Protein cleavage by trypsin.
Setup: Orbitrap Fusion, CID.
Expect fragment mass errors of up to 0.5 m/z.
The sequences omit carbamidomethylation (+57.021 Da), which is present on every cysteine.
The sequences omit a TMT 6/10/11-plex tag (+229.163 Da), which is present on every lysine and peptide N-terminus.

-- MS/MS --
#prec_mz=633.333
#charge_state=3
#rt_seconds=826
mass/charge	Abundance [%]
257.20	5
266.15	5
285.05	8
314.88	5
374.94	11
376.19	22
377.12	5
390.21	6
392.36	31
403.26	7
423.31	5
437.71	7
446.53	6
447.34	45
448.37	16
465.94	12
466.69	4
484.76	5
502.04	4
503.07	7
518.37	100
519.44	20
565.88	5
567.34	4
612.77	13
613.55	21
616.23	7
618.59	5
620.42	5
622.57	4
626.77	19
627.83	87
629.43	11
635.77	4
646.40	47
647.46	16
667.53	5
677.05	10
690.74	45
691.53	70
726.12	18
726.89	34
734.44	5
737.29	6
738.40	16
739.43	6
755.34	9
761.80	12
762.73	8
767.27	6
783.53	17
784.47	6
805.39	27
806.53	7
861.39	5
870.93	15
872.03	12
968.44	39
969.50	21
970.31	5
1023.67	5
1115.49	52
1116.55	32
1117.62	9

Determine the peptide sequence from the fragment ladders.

For the precursor at m/z 633.333 in charge state 3+, the neutral mass is 1896.977 Da.

From the C-terminus, the y series, with water plus one proton (19.018) as its origin:
y1 376.19: +357.17 = K(+229.16)
y2 447.34: +71.15 = A
y3 518.37: +71.03 = A
y4 646.40: +128.03 = Q
y5 783.53: +137.13 = H
The whole peptide (MH+) lies 1114.45 above the last y ion, matching residues left unassigned

Here is the b series, read from the N-terminus and starting from a proton (1.007):
b1 390.21: +389.20 = C(+57.02) with the terminal +229.16
b? 734.44: +344.23 = residues left unassigned
b? 805.39: +70.95 = A
b? 968.44: +163.05 = Y
b? 1115.49: +147.05 = F

That gives C{344.23}AYFHQAAK; these steps do not settle the rest.

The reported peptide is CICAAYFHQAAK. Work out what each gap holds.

- IC[+57.0215]A: calculated 344.152, observed 344.23
The peptide's calculated mass is 1896.974 Da.

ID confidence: very high
Interpreted peaks: y1 (376.19) | y2 (447.34) | y3 (518.37) | y4 (646.40) | y5 (783.53) | y5(2+) (392.36) | y6(2+) (465.94) | y11(2+) (755.34) | b1 (390.21) | b4 (734.44) | b5 (805.39) | b6 (968.44) | b6(2+) (484.76) | b7 (1115.49) | b8(2+) (626.77) | b9(2+) (690.74) | b11(2+) (761.80) | y4-NH3 (629.43) | y1+i (377.12) | y2+i (448.37) | y3+i (519.44) | y4+i (647.46) | y5+i (784.47) | b5+i (806.53) | b6+i (969.50) | b7+i (1116.55)